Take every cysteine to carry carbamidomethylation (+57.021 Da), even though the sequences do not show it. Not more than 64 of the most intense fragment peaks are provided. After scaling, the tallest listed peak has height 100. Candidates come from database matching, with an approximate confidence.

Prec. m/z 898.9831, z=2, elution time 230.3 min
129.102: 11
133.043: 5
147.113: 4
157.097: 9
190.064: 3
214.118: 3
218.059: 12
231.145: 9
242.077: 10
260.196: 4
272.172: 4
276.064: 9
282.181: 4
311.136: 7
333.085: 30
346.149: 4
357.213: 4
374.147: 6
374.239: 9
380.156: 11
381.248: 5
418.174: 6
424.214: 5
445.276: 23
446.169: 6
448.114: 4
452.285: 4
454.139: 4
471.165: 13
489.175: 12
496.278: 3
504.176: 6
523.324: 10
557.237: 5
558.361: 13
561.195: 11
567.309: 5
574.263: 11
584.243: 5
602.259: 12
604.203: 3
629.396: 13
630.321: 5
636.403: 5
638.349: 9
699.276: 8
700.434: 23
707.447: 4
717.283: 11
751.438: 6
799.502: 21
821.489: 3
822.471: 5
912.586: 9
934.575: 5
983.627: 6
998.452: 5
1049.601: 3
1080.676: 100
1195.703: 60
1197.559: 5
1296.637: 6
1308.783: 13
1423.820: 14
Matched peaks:
- y1, 147.113
- y2, 260.196
- y3, 374.239
- y4, 445.276
- y5, 558.361
- y6, 629.396
- y7, 700.434
- y8, 799.502
- y9, 912.586
- y10, 983.627
- y11, 1080.676
- y12, 1195.703
- y13, 1308.783
- y14, 1423.820
- b2, 157.097
- b3, 214.118
- b4, 374.147
- b5, 489.175
- b6, 602.259
- b7, 717.283
- b10, 998.452
- y3-NH3, 357.213
- b5-H2O, 471.165
- b6-H2O, 584.243
- b7-H2O, 699.276
- a2, 129.102
- a6, 574.263
- int. GC-CO, 190.064
- int. GC, 218.059
- int. CD, 276.064
- int. PAL, 282.181
- int. GCD, 333.085
- int. PALV, 381.248
- int. GCDI, 446.169
- int. PALVA, 452.285
- int. CDID, 504.176
- int. PALVAA, 523.324
- imm(C(cam)), 133.043
Possible identities:
#1 GVGCDIDPALVAAIANLK - very high, 99%
Precursor mass error: +0.8 ppm
Intensity explained: 78%
Protein: Nck-associated protein 1-like (NCKAP1L, P55160)
Protein positions: 967-984
Order not fixed by the main ion series: G1-V2

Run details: Sample organism: Homo sapiens. Recorded for this sample: material: peripheral blood mononuclear cell nuclear extract; treatment: none (nuclear proteome); extract: nuclear extract, FASP digest; method: label-free, SAX fractionation; fraction: SAX pH 6. These are HCD spectra.